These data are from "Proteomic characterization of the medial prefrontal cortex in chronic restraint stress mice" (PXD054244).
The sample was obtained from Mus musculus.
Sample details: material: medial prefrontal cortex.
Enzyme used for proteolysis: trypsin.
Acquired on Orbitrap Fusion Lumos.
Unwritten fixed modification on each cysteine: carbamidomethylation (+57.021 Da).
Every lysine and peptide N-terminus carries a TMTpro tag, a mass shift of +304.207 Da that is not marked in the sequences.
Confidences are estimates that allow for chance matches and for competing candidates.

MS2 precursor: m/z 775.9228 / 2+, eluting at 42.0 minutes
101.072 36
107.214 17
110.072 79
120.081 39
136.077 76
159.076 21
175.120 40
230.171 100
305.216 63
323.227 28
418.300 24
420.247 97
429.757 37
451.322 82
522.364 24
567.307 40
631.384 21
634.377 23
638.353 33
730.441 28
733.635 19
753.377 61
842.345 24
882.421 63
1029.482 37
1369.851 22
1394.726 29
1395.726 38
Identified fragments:
y(1) +K	451.322
y(2) +A	522.364
b(1) +D	420.247
b(2) +F	567.307
b(3) +A	638.353
b(4) +D	753.377
b(5) +E	882.421
b(6) +F	1029.482
imm. F	120.081
tag ion	305.216
Sequences that fit:
- DFADEFAK (confidence 99%)
Modified residues: only the fixed ones | Elemental formula: C59[13C]14H109N11[15N]4O21 | Cleavages seen: 7 of 7 | Protein: CBY1-interacting BAR domain-containing protein 1 (Cibar1, Q8BP22) | Residues: 72-79 | Precursor neutral mass: 1549.831 Da | Order not fixed by the main ion series: none